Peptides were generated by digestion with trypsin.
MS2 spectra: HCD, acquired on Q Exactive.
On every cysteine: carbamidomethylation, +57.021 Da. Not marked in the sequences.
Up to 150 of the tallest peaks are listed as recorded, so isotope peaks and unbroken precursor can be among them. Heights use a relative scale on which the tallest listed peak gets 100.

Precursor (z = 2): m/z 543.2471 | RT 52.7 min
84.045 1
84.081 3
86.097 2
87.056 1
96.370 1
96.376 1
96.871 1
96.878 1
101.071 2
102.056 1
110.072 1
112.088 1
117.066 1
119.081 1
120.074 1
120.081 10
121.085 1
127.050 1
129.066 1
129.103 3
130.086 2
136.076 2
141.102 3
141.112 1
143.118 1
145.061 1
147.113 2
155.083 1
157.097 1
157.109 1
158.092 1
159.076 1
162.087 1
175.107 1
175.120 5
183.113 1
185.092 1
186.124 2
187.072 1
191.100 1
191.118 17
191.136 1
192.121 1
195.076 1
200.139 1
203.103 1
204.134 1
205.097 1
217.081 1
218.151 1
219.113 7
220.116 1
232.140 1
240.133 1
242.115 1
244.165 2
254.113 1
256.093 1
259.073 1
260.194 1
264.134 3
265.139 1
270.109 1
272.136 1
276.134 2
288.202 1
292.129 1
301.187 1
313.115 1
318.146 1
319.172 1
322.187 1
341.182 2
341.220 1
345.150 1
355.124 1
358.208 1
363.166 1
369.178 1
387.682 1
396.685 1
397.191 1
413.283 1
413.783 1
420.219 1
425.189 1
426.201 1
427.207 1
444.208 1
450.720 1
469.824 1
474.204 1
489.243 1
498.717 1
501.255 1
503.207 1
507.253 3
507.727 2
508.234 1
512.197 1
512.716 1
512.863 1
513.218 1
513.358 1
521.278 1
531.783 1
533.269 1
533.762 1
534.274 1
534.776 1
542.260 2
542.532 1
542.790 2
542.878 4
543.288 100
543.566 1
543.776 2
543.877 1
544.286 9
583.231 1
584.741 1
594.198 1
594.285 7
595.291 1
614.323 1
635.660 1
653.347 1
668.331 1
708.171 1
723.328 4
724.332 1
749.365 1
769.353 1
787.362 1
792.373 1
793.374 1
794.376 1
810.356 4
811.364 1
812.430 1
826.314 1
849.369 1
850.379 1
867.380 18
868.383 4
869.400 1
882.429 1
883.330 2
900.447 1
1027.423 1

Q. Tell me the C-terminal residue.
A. Residue: arginine (R).

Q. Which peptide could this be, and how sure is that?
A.
- AFGSESSTSGR - 0.99

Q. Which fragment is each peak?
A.
84.045: Imm-E-H2O
102.056: Imm-E
112.088: Imm-R-NH3
117.066: internal GS-CO
120.081: Imm-F
121.085: Imm-F iso1
127.050: internal GS-H2O
145.061: internal GS
157.109: y1-H2O
158.092: y1-NH3
175.120: y1
191.118: a2
192.121: a2 iso1
205.097: internal FG
217.081: internal SE
219.113: b2
220.116: b2 iso1
232.140: y2
276.134: b3
292.129: internal FGS
319.172: y3
363.166: b4
420.219: y4
425.189: y9-H2O²⁺
489.243: y5-H2O
507.253: y5
507.727: y10²⁺
508.234: y10²⁺ iso1
594.285: y6
595.291: y6 iso1
723.328: y7
724.332: y7 iso1
810.356: y8
811.364: y8 iso1
849.369: y9-H2O
850.379: y9-H2O iso1
867.380: y9
868.383: y9 iso1

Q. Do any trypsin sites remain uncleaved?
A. No, none.